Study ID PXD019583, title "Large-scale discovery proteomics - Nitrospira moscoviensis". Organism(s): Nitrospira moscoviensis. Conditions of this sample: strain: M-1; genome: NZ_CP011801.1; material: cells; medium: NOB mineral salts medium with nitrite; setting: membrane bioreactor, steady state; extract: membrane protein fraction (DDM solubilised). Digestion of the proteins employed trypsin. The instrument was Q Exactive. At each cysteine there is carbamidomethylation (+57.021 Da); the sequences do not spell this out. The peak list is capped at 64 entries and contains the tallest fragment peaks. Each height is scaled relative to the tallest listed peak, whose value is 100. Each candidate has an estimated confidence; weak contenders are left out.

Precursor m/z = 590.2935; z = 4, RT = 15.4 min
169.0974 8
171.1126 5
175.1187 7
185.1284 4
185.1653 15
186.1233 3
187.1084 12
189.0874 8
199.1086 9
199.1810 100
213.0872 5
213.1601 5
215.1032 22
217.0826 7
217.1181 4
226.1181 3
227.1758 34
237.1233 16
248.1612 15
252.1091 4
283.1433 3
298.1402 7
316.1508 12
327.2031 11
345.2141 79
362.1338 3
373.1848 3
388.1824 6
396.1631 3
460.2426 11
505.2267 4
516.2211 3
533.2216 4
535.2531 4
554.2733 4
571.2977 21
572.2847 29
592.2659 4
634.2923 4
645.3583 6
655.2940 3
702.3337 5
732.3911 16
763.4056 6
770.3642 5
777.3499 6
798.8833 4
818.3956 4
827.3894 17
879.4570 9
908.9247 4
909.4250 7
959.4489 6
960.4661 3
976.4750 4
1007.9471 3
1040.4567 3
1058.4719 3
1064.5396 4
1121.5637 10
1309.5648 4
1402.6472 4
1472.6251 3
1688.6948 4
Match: IIVDTYGGHGSHGGGAFSGKDPTK
Confidence: firm
Mods: none
Elemental formula: C103H156N30O34
Calculated mass: 2357.1400 Da
Precursor mass error: +2.1 ppm
Bonds covered: 14 of 23
Taxon: Nitrospira moscoviensis
Observed mass: 2357.145 Da
Assignments:
171.11	internal-PT-CO
185.17	internal-IV-CO
186.12	internal-GK
187.11	internal-VD-CO
189.09	internal-DT-CO
199.11	internal-PT
199.18	a2
213.09	internal-DP
213.16	internal-IV
215.10	internal-VD
217.08	internal-DT
227.18	b2
248.16	y2
252.11	internal-GGH
298.14	internal-VDT-H2O
316.15	internal-VDT
327.20	y3-H2O
345.21	y3
388.18	internal-SGKD
460.24	y4
645.36	y6
732.39	y7
770.36	y16++
798.88	y17++
827.39	y18++
879.46	y8
908.92	y19++
909.43	y19++ isotope
959.45	y20++
1007.95	y21-H2O++
1064.54	y11
1121.56	y12